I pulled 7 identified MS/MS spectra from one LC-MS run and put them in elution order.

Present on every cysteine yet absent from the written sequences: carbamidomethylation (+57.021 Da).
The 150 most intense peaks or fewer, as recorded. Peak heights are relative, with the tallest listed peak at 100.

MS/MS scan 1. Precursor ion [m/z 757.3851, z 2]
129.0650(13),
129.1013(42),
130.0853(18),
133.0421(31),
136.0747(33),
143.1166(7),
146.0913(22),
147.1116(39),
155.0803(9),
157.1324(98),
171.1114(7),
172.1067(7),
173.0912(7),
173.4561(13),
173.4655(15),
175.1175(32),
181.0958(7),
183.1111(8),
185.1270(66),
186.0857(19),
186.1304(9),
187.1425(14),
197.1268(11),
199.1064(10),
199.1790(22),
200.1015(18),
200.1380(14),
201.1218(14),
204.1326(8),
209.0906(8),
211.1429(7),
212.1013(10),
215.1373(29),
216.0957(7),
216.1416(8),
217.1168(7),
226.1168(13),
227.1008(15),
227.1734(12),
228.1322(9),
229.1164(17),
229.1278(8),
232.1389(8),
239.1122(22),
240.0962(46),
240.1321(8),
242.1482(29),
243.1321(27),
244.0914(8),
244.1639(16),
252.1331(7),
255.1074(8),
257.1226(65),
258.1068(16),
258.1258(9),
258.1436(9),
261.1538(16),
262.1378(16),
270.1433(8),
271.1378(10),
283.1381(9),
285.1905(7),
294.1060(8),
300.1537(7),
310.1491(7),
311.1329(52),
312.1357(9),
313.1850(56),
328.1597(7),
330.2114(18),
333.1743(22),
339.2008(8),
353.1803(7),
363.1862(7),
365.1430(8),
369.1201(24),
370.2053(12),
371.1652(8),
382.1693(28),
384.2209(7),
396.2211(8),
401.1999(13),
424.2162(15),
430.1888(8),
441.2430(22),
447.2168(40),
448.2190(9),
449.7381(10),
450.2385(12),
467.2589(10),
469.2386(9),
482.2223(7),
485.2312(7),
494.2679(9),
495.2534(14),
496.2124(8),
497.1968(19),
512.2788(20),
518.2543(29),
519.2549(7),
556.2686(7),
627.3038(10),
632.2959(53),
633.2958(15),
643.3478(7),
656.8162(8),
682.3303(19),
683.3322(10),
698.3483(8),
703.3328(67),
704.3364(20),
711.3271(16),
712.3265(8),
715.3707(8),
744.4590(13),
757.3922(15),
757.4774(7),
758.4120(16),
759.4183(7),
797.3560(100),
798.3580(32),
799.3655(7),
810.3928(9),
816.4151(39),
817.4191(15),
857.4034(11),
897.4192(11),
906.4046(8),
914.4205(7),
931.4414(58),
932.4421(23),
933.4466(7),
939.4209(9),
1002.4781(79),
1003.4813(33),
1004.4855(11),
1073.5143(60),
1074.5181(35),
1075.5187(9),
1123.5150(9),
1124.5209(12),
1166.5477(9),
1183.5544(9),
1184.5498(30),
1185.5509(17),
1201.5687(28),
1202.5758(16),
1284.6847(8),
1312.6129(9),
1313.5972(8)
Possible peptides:
#1 ALQQAADLANANADK (very high, 99%)
Precursor error: +1.6 ppm | Bonds covered: 13 of 14
Fragment matches:
y1 147.1116
y2 262.1378
y3 333.1743
y4 447.2168
y5 518.2543
y6 632.2959
y7 703.3328
y8 816.4151
y9 931.4414
y10 1002.4781
y11 1073.5143
y12 1201.5687
b2 185.1270
b3 313.1850
b4 441.2430
b5 512.2788
b7 698.3483
y1-H2O 129.1013
y1-NH3 130.0853
y4-NH3 430.1888
y9-NH3 914.4205
y12-H2O 1183.5544
y12-NH3 1184.5498
y13-NH3 1312.6129
b4-NH3 424.2162
b5-H2O 494.2679
b5-NH3 495.2534
a2 157.1324
a3 285.1905
internal QA-CO 172.1067
internal AN 186.0857
internal QA 200.1015
internal DL-CO 201.1218
internal DL 229.1164
internal QQ-CO 229.1278
internal LQ 242.1482
internal QQ 257.1226
internal AAD 258.1068
internal QAA 271.1378
internal ADL 300.1537
internal QQA 328.1597
internal LQQ 370.2053
internal ANAN 371.1652
b2 isotope 186.1304
internal QQ isotope 258.1258
y4 isotope 448.2190
y5 isotope 519.2549
y6 isotope 633.2958
y7 isotope 704.3364
y8 isotope 817.4191
y9 isotope 932.4421
y9 2nd isotope 933.4466
y10 isotope 1003.4813
y10 2nd isotope 1004.4855
y11 isotope 1074.5181
y11 2nd isotope 1075.5187
y12-NH3 isotope 1185.5509
y12 isotope 1202.5758

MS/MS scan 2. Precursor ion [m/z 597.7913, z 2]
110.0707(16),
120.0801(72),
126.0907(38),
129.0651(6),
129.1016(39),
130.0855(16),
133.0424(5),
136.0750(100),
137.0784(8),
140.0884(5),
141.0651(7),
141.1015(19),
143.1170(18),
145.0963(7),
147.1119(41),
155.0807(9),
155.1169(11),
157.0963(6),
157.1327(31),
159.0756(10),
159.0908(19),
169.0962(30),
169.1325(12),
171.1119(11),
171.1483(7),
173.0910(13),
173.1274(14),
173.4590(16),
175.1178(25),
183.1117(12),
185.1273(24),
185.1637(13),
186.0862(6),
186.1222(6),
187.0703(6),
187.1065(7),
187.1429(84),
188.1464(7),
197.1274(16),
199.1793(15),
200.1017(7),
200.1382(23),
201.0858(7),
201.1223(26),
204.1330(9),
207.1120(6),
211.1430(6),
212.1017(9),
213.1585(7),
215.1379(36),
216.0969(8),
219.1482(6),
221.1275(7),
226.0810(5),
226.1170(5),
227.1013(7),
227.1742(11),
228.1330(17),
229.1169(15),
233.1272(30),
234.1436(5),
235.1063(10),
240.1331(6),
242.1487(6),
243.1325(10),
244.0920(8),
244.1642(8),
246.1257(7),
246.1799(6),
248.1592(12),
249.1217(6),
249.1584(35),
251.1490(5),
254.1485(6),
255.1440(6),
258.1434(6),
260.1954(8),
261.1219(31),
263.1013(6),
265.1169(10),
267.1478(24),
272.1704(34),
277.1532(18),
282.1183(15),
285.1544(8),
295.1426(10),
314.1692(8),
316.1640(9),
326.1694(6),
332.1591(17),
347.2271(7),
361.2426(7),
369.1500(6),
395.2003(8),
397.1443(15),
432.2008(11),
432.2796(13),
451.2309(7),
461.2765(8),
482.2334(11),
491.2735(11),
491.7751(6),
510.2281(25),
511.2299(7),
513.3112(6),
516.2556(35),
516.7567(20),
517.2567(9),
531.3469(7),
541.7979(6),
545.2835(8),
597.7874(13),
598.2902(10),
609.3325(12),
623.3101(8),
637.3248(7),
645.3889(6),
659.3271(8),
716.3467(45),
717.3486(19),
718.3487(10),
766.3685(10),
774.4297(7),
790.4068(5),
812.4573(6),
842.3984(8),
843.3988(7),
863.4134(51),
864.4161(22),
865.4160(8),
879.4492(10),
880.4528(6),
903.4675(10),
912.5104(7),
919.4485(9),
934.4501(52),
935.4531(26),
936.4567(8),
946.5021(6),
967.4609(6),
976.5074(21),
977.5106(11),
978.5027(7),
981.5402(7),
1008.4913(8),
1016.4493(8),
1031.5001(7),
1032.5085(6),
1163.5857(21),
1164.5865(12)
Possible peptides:
#1 YPAFGNLCPR (very high, 99%)
Precursor error: +2.4 ppm | Bonds covered: 9 of 9
Fragment matches:
y1 175.1178
y2 272.1704
y3 432.2008
y4 545.2835
y5 659.3271
y6 716.3467
y7 863.4134
y8 934.4501
y9 1031.5001
y9(2+) 516.2556
b2 261.1219
b3 332.1591
y2-NH3 255.1440
a2 233.1272
precursor(2+) 597.7874
internal GNL 285.1544
internal PAF 316.1640
imm F 120.0801
imm C(cam) 133.0424
imm Y 136.0750
imm Y isotope 137.0784
y9(2+) isotope 516.7567
y9(2+) 2nd isotope 517.2567
precursor(2+) isotope 598.2902
y6 isotope 717.3486
y6 2nd isotope 718.3487
y7 isotope 864.4161
y7 2nd isotope 865.4160
y8 isotope 935.4531
y8 2nd isotope 936.4567
y9 isotope 1032.5085

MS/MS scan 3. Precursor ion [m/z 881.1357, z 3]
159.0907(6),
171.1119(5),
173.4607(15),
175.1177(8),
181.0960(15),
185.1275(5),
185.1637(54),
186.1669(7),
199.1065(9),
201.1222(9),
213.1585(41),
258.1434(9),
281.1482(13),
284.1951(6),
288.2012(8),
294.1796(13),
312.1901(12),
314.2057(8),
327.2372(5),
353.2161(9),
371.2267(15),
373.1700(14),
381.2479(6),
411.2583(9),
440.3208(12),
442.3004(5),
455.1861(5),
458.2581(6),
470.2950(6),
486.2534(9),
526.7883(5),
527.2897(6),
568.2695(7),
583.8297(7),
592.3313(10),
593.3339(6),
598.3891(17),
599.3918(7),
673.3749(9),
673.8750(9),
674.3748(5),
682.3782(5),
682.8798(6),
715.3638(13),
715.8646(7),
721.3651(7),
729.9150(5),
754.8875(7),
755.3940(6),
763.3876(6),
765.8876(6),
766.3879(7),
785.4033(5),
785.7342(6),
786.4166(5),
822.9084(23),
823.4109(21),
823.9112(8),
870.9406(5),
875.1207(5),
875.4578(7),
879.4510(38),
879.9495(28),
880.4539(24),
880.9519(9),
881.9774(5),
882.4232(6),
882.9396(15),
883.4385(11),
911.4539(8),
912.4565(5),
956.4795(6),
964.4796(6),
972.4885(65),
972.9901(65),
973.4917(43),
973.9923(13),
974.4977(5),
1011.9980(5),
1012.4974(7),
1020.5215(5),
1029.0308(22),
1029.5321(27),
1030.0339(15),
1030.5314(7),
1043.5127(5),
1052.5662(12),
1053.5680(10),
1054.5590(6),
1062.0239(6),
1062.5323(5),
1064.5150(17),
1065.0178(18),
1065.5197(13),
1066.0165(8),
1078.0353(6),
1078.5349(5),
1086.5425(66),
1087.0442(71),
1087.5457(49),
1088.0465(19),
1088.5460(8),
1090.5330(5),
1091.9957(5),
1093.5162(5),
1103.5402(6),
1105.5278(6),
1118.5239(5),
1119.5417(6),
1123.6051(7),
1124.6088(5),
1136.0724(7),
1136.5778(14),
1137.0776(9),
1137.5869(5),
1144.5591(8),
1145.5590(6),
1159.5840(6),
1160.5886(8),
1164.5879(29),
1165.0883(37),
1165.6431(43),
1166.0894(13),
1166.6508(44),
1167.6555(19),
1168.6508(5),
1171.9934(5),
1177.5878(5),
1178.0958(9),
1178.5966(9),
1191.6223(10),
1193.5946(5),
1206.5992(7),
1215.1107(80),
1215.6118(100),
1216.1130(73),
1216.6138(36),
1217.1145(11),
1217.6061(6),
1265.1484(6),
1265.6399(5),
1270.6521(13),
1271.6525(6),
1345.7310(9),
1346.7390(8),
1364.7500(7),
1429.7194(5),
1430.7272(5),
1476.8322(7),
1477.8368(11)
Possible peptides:
#1 LVTGVDIWLNTPTRPLEASGTSGEK (high, 90%)
Precursor error: +3.5 ppm | Bonds covered: 10 of 24
Fragment matches:
y14 1429.7194
y14(2+) 715.3638
y15(2+) 765.8876
y16(2+) 822.9084
y17(2+) 879.4510
y18(2+) 972.4885
y19(2+) 1029.0308
y20(2+) 1086.5425
y21(2+) 1136.0724
y22(2+) 1164.5879
y23(2+) 1215.1107
b2 213.1585
b3 314.2057
b4 371.2267
b5 470.2950
y2-H2O 258.1434
y17-NH3(2+) 870.9406
y19-NH3(2+) 1020.5215
y23-NH3(2+) 1206.5992
b4-H2O 353.2161
a2 185.1637
a5 442.3004
precursor-H2O(3+) 875.1207
internal TP-CO 171.1119
internal TP-H2O 181.0960
internal TP 199.1065
internal VT 201.1222
internal TGVD 373.1700
imm W 159.0907
a2 isotope 186.1669
y14(2+) isotope 715.8646
y15(2+) isotope 766.3879
y16(2+) isotope 823.4109
y16(2+) 2nd isotope 823.9112
precursor-H2O(3+) isotope 875.4578
y17(2+) isotope 879.9495
y17(2+) 2nd isotope 880.4539
y17(2+) 3rd isotope 880.9519
y18(2+) isotope 972.9901
y18(2+) 2nd isotope 973.4917
y18(2+) 3rd isotope 973.9923
y19(2+) isotope 1029.5321
y19(2+) 2nd isotope 1030.0339
y19(2+) 3rd isotope 1030.5314
y20(2+) isotope 1087.0442
y20(2+) 2nd isotope 1087.5457
y20(2+) 3rd isotope 1088.0465
y21(2+) isotope 1136.5778
y21(2+) 2nd isotope 1137.0776
y21(2+) 3rd isotope 1137.5869
y22(2+) isotope 1165.0883
y23(2+) isotope 1215.6118
y23(2+) 2nd isotope 1216.1130
y23(2+) 3rd isotope 1216.6138
y14 isotope 1430.7272

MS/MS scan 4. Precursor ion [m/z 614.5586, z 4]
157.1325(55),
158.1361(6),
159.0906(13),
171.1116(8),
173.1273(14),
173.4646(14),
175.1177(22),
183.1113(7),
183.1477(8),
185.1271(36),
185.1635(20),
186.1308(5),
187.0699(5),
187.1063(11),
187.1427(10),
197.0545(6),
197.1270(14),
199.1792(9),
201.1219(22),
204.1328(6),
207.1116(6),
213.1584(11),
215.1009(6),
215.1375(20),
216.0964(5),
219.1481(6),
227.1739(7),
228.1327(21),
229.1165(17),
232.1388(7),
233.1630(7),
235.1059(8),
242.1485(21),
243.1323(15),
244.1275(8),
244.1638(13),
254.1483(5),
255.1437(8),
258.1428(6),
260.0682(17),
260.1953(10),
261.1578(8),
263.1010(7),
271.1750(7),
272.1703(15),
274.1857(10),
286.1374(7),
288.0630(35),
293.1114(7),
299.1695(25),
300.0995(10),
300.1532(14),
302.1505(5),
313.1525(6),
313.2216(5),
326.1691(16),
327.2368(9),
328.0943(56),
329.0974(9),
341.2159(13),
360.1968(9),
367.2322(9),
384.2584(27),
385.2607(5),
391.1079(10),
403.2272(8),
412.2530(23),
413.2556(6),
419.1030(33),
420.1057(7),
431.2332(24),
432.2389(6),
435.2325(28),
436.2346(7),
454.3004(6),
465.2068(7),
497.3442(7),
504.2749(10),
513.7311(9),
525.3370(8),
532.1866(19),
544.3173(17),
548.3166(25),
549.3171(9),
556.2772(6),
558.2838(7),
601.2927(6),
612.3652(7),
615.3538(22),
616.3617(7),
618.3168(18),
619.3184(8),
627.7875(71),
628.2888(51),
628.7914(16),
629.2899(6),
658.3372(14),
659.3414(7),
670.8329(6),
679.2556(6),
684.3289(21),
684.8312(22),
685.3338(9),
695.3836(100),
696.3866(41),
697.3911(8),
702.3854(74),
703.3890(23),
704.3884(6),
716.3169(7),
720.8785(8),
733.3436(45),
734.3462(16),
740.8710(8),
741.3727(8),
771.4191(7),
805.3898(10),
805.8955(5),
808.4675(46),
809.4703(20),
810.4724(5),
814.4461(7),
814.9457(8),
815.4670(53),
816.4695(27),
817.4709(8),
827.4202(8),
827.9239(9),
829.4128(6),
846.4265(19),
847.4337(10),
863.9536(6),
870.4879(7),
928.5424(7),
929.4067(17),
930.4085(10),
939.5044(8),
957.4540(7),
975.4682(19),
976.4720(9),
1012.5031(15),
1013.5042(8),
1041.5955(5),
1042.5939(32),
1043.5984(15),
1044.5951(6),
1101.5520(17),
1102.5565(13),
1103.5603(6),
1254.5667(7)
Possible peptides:
#1 YRLDHEDPIDILEIDNTEVR (very high, 99%)
Precursor error: +1.1 ppm | Bonds covered: 13 of 19
Fragment matches:
y1 175.1177
y2 274.1857
y3 403.2272
y4 504.2749
y5 618.3168
y6 733.3436
y7 846.4265
y8 975.4682
b5(3+) 229.1165
b7 929.4067
b7(2+) 465.2068
b8(2+) 513.7311
b10 1254.5667
b10(2+) 627.7875
b11(2+) 684.3289
b12(2+) 740.8710
b13(2+) 805.3898
y4-NH3(2+) 244.1275
y5-NH3 601.2927
y6-NH3 716.3169
y8-H2O 957.4540
internal DPI 326.1691
y5 isotope 619.3184
b10(2+) isotope 628.2888
b10(2+) 2nd isotope 628.7914
b10(2+) 3rd isotope 629.2899
b11(2+) isotope 684.8312
b11(2+) 2nd isotope 685.3338
y6 isotope 734.3462
b12(2+) isotope 741.3727
b13(2+) isotope 805.8955
y7 isotope 847.4337
b7 isotope 930.4085
y8 isotope 976.4720

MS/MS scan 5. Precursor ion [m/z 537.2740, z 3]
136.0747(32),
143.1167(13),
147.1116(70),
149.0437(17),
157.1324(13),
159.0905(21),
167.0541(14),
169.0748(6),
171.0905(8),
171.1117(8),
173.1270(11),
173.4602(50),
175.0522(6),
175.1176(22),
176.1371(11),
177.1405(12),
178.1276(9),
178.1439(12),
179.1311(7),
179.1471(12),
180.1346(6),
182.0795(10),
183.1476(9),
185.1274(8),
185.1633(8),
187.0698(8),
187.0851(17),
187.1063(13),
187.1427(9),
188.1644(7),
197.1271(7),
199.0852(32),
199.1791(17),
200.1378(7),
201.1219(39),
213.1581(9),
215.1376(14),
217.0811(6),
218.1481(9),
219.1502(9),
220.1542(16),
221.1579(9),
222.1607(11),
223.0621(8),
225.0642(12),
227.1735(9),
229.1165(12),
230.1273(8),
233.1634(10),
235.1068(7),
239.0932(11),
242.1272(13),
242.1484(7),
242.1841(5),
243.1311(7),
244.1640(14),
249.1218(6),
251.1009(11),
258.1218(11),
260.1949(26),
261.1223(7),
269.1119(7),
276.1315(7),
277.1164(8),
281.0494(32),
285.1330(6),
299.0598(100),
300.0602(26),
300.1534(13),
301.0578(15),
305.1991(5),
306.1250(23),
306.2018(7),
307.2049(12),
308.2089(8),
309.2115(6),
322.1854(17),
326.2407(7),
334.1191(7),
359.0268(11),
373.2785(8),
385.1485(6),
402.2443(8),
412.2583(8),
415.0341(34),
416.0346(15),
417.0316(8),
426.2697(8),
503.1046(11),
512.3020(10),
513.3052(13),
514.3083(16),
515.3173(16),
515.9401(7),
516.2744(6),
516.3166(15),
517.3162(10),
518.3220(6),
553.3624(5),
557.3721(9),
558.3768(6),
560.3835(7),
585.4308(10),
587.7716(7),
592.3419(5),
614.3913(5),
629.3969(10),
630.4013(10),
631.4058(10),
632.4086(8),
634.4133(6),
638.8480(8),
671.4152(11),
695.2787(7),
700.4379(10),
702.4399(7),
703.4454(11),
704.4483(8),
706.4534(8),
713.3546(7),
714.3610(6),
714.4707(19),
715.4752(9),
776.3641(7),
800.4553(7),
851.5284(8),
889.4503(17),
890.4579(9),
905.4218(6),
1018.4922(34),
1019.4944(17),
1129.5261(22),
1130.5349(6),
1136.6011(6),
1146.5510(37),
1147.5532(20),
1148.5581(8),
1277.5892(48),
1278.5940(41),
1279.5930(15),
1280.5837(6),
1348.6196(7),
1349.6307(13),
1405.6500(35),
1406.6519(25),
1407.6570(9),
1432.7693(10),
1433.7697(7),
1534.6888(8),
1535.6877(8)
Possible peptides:
#1 M[Oxidation]WDYFHEVLLIK (high, 95%)
Precursor error: -0.5 ppm | Bonds covered: 7 of 11
Fragment matches:
y1 147.1116
y2 260.1949
y3 373.2785
y3(2+) 187.1427
y5 585.4308
y6 714.4707
y7 851.5284
y7(2+) 426.2697
y10(2+) 638.8480
b2 334.1191
y2-H2O 242.1841
b3-CH4SO 385.1485
b5-CH4SO 695.2787
a2 306.1250
precursor-CH4SO(3+) 515.9401
imm Y 136.0747
imm W 159.0905
precursor-CH4SO(3+) isotope 516.2744
y6 isotope 715.4752

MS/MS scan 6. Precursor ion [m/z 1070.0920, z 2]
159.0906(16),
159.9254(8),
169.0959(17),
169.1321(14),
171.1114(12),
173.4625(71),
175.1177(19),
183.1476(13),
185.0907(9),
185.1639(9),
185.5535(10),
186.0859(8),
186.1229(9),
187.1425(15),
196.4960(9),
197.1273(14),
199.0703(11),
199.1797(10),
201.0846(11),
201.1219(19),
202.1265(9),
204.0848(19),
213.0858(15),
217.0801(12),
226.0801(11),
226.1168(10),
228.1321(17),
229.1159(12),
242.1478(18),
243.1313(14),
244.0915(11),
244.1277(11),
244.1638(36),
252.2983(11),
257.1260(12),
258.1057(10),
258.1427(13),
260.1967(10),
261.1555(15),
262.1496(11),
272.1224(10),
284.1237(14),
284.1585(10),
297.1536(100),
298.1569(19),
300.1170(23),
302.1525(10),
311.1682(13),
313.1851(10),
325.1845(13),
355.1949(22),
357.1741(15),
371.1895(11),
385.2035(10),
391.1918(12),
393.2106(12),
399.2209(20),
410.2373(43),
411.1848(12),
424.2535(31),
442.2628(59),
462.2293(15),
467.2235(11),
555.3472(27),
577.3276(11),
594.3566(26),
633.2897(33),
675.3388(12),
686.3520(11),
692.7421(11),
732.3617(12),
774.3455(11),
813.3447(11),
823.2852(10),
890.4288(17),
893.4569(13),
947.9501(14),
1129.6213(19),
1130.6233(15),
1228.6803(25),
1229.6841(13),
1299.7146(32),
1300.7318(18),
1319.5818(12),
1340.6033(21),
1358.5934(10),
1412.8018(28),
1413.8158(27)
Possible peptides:
#1 DTTPAQILAVFENLALPTPK (high, 90%)
Precursor error: +3.3 ppm | Bonds covered: 8 of 19
Fragment matches:
y2 244.1638
y4 442.2628
y5 555.3472
y10 1129.6213
y11 1228.6803
y12 1299.7146
y13 1412.8018
b2 217.0801
y4-H2O 424.2535
b2-H2O 199.0703
b3-H2O 300.1170
b9-H2O 893.4569
internal PAQ 297.1536
internal AQI 313.1851
internal ENL 357.1741
internal TTPA 371.1895
internal PAQI 410.2373
internal PAQILA 594.3566
internal PAQ isotope 298.1569
y10 isotope 1130.6233
y11 isotope 1229.6841
y13 isotope 1413.8158

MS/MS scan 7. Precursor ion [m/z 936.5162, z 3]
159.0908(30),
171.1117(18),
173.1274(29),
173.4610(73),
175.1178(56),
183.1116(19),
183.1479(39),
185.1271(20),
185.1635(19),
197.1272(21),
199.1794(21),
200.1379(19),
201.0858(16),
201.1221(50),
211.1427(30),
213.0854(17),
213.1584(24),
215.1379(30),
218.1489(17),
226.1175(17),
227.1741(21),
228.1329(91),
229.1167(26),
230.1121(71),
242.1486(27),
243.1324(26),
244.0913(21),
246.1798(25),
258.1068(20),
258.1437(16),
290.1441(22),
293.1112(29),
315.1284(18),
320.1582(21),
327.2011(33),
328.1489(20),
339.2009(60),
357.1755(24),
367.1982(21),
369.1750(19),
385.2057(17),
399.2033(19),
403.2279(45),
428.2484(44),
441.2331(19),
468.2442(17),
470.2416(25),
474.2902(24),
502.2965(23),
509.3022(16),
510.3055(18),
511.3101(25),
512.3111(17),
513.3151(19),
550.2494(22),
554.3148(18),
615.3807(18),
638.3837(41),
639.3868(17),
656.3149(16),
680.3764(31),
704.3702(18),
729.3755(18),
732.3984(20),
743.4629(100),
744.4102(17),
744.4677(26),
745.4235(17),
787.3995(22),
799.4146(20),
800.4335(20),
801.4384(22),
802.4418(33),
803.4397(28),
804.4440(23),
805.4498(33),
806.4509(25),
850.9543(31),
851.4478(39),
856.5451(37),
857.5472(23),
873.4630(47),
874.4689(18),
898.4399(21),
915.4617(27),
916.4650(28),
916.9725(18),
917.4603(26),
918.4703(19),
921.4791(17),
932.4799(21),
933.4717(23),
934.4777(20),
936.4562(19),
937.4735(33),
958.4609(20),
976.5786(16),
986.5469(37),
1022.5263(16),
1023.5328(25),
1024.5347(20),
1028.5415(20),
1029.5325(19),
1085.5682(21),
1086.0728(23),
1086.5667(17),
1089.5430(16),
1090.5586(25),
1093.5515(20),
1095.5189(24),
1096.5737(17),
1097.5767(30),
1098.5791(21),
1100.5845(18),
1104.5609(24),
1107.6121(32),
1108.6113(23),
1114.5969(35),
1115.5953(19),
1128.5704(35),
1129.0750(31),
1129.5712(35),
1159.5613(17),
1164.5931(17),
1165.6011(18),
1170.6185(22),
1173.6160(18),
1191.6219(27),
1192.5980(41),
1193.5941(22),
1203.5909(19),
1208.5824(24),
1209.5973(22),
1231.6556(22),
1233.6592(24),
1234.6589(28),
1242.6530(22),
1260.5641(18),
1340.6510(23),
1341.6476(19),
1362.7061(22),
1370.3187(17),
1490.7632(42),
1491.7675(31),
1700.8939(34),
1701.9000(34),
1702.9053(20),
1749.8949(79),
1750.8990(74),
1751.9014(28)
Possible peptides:
#1 LNVTPLPIQMPIGAEDDFIGLVDLVK (very high, 99%)
Precursor error: +2.7 ppm | Bonds covered: 13 of 25
Fragment matches:
y2 246.1798
y4 474.2902
y7 743.4629
y8 856.5451
y11 1233.6592
y12 1362.7061
y14 1490.7632
y16 1700.8939
y16(2+) 850.9543
y17(2+) 916.4650
y20(2+) 1085.5682
b2 228.1329
b3 327.2011
b4 428.2484
b6 638.3837
b9 976.5786
b10 1107.6121
a2 200.1379
internal IGA 242.1486
internal GAE 258.1068
internal PIQ 339.2009
internal GLVD 385.2057
internal MPIG 399.2033
internal PIGAE 468.2442
internal PIQM 470.2416
internal PLPIQM 680.3764
b6 isotope 639.3868
y7 isotope 744.4677
y8 isotope 857.5472
y17(2+) isotope 916.9725
y20(2+) isotope 1086.0728
y20(2+) 2nd isotope 1086.5667
b10 isotope 1108.6113
y11 isotope 1234.6589
y14 isotope 1491.7675
y16 isotope 1701.9000
y16 2nd isotope 1702.9053

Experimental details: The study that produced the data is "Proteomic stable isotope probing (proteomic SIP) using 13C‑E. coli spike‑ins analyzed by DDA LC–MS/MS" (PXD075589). Conditions of this sample: organism: mouse gut microbiome with Escherichia coli spike-in; material: feces peptides spiked with E. coli peptides; treatment: 13C-labeled E. coli peptide spike-in; dose: 50 atom% 13C. The protease used was trypsin. Data were collected with HCD fragmentation on Orbitrap Fusion.